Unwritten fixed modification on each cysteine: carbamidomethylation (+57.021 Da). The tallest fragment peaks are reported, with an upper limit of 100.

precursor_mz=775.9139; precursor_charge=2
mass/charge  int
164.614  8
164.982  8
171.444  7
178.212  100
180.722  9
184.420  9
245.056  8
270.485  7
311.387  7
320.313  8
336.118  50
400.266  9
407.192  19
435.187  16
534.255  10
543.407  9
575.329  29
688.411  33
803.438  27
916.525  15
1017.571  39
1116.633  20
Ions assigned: 575.329 = y5; 688.411 = y6; 803.438 = y7; 916.525 = y8; 1017.571 = y9; 1116.633 = y10; 336.118 = b3; 435.187 = b4; 534.255 = b5; 407.192 = a4
Candidates, best first:
#1 YGDVVTLDIPVFGR | 0.99
PTMs: none
Mass error: -0.5 ppm
Cleavages seen: 7 of 13
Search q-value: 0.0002
Measured neutral mass: 1549.813 Da
Order not fixed by the main ion series: Y1-D3, P10-R14

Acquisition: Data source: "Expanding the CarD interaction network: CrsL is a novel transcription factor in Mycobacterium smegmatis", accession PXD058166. The material is from Mycolicibacterium smegmatis. Experimental condition: material: cells; genotype: wild type (untagged); time: stationary phase (24 h); medium: Middlebrook 7H9 with 0.2% glycerol and 0.05% Tween 80; extract: anti-FLAG immunoprecipitation eluate. The sample was digested using trypsin. Instrument: Orbitrap Fusion Lumos, HCD.